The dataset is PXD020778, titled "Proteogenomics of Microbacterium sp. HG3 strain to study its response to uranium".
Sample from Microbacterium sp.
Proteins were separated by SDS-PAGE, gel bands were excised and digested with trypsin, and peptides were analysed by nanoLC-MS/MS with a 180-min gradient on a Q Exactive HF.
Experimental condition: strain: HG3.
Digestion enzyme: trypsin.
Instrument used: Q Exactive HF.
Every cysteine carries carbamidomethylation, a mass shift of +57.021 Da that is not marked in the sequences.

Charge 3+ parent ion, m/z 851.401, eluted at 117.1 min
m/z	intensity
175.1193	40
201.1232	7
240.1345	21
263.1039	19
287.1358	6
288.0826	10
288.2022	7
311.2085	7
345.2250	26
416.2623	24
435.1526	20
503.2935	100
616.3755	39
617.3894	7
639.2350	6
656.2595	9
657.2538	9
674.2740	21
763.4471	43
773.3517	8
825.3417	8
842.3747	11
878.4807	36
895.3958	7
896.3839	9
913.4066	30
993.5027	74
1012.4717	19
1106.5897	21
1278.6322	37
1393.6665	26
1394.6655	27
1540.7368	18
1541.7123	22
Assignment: TGQESGNPAAVFDGDLDDFISAGIR - confident, 99%
Mods: none
Monoisotopic mass: 2551.1827 Da
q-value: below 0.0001
Protein match: Peptide chain release factor 2 (prfB, A0ACD4BA32)
Precursor neutral mass: 2551.181 Da
Annotated peaks:
y1: 175.1193
IS internal: 201.1232
PAA internal: 240.1345
FD internal: 263.1039
b3: 287.1358
DGD internal: 288.0826
y2: 288.2022
y3: 345.2250
y4: 416.2623
FDGD internal: 435.1526
y5: 503.2935
y6: 616.3755
b7-H2O: 656.2595
b7-NH3: 657.2538
b7: 674.2740
y7: 763.4471
b9-NH3: 825.3417
b9: 842.3747
y8: 878.4807
b10-H2O: 895.3958
b10-NH3: 896.3839
b10: 913.4066
y9: 993.5027
b11: 1012.4717
y10: 1106.5897
y12: 1278.6322
y13: 1393.6665
y13 iso1: 1394.6655
y14: 1540.7368
b16-H2O: 1541.7123